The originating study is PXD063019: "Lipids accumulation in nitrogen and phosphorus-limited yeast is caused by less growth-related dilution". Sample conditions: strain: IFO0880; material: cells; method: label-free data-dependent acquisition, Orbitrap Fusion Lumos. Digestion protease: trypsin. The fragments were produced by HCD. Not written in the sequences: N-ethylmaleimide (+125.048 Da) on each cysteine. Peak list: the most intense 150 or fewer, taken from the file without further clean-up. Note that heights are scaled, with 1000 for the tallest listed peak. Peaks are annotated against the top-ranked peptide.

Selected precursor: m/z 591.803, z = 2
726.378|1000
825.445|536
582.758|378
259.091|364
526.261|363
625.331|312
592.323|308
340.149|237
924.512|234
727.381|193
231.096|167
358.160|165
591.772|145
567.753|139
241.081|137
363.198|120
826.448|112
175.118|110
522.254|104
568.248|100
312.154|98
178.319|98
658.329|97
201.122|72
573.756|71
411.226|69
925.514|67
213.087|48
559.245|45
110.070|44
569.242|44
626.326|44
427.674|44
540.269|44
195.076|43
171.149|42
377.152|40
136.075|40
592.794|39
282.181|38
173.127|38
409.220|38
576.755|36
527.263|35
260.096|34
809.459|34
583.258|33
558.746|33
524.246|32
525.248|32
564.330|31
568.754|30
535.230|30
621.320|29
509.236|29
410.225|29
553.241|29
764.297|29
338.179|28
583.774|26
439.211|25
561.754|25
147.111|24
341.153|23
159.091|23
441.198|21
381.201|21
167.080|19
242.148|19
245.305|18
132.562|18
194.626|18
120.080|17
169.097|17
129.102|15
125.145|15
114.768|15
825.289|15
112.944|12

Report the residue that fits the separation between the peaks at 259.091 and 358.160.
Here the gap is 99.069, a match for valine (V) with its residue mass of 99.068.

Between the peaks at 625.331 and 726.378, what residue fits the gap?
With a residue mass of 101.048, threonine (T) matches the gap of 101.047.

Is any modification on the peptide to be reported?
Nope.

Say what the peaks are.
| m/z | ion |
|---|---|
| 175.118 | y1 +R |
| 363.198 | y3 +ST |
| 526.261 | y4 +Y |
| 625.331 | y5 +V |
| 726.378 | y6 +T |
| 825.445 | y7 +V |
| 924.512 | y8 +V |
| 259.091 | b2 +EE |
| 358.160 | b3 +V |
| 509.236 | y4-NH3 |
| 241.081 | b2-H2O |
| 340.149 | b3-H2O |
| 540.269 | b5-H2O |
| 231.096 | a2 |
| 173.127 | internal VT-CO |
| 201.122 | internal VT |
| 136.075 | Imm-Y |
| 260.096 | b2 13C |
| 341.153 | b3-H2O 13C |
| 527.263 | y4 13C |
| 727.381 | y6 13C |
| 826.448 | y7 13C |
| 925.514 | y8 13C |

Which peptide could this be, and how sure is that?
EEVVTVYSTR - 0.99

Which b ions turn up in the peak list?
b2 and b3.

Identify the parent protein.
Alpha-aminoadipate reductase (Rt10032_c12g4814, A0A511KK85, Rhodotorula toruloides), residues 398 to 407 (shared; other genes: 2).

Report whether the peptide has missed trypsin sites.
The peptide contains none.